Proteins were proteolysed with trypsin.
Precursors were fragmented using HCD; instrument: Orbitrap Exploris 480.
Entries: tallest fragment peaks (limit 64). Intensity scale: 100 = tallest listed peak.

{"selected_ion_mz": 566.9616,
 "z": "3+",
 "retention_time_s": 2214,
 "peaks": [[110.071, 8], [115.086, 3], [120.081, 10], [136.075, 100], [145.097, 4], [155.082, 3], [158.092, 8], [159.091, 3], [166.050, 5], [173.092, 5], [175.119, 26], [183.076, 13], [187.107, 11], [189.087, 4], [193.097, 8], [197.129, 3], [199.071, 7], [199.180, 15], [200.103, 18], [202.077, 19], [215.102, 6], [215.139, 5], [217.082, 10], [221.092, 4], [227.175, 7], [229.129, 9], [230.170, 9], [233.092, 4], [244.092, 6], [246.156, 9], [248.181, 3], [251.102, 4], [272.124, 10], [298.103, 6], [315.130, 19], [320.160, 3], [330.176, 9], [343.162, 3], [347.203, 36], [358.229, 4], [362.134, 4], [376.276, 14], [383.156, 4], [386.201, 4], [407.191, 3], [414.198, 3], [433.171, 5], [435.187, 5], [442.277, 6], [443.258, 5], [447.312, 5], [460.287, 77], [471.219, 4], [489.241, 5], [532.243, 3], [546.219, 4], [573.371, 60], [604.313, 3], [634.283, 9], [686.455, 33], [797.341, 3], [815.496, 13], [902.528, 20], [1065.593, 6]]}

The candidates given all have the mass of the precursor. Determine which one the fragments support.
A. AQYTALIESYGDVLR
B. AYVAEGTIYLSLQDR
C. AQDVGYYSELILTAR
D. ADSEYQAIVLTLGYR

Option C. How many b and y ions does each candidate match? 2 for A, 1 for B, 15 for C and 1 for D.

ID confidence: confident, 99%
Annotated peaks: y1 = 175.119, y2 = 246.156, y3 = 347.203, y4 = 460.287, y5 = 573.371, y6 = 686.455, y7 = 815.496, y8 = 902.528, y9 = 1065.593, b2 = 200.103, b3 = 315.130, b4 = 414.198, b5 = 471.219, b6 = 634.283, b7 = 797.341, y1-NH3 = 158.092, y2-NH3 = 229.129, y3-NH3 = 330.176, y4-H2O = 442.277, y4-NH3 = 443.258, b2-NH3 = 183.076, b3-NH3 = 298.103, a4 = 386.201, int(TA-CO) = 145.097, int(TA-H2O) = 155.082, int(TA) = 173.092, int(DV-CO) = 187.107, int(SE-CO) = 189.087, int(GY-CO) = 193.097, int(LT-H2O) = 197.129, int(SE-H2O) = 199.071, int(LI-CO) = 199.180, int(DV) = 215.102, int(LT) = 215.139, int(SE) = 217.082, int(GY) = 221.092, int(LI) = 227.175, int(YS-H2O) = 233.092, int(QD) = 244.092, int(YS) = 251.102, int(DVG) = 272.124, int(VGY) = 320.160, int(QDV) = 343.162, int(DVGY) = 435.187, Imm-Y = 136.075